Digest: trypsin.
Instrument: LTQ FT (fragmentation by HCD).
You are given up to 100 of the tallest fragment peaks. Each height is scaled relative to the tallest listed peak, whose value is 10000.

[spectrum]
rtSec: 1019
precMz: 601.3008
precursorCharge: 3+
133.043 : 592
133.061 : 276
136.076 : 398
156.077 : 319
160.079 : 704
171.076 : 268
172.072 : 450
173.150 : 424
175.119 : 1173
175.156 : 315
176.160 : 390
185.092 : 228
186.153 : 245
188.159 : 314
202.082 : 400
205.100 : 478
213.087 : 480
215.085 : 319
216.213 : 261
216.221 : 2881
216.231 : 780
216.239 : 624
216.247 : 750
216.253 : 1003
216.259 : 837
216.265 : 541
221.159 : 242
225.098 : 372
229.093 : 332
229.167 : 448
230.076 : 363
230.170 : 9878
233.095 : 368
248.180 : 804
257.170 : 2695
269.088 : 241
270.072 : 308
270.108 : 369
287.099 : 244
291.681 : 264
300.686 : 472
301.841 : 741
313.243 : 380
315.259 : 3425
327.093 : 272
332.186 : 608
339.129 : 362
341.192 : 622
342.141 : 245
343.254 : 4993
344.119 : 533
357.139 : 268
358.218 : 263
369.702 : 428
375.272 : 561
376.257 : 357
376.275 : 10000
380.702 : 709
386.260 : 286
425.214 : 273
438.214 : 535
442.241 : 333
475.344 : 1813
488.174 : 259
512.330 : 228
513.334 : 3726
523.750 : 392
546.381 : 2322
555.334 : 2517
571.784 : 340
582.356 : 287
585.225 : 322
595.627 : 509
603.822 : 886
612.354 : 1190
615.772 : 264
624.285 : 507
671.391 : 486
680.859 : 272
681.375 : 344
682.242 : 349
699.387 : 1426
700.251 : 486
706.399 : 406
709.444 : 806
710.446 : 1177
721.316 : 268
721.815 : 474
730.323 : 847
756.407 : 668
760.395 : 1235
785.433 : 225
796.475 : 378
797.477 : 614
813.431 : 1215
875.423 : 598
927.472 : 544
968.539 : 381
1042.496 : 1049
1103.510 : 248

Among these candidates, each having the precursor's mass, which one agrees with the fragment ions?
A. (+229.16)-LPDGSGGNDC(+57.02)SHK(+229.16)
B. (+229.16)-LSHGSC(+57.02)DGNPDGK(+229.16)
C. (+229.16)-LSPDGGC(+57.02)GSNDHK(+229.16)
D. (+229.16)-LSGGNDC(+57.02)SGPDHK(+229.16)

Candidate A, (+229.16)-LPDGSGGNDC(+57.02)SHK(+229.16). Tally of matched b and y ions: 20 for A, 3 for B, 9 for C and 5 for D.

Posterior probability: 0.99
Peaks accounted for:
133.04,Imm-C(cam)
172.07,int(GN)
185.09,int(PD-CO)
202.08,int(GSG)
213.09,int(PD)
225.10,int(SH)
229.09,int(GGN)
230.08,int(ND)
230.17,cleaved tag
257.17,y2++
270.11,int(PDG)
287.10,int(GND)
291.68,y3-H2O++
300.69,y3++
315.26,a1+
343.25,b1+
344.12,int(GGND)
357.14,int(PDGS)
376.28,y1+
380.70,y4++
438.21,y5++
513.33,y2+
523.75,y7++
555.33,b3+
582.36,y3-H2O+
595.63,p-NH3+++
612.35,b4+
615.77,y10-NH3++
624.29,y10++
671.39,a5+
681.38,b5-H2O+
699.39,b5+
721.32,y12-H2O++
721.82,y12-NH3++
730.32,y12++
756.41,b6+
760.40,y4+
785.43,a7+
813.43,b7+
875.42,y5+
927.47,b8+
1042.50,b9+
1103.51,y8+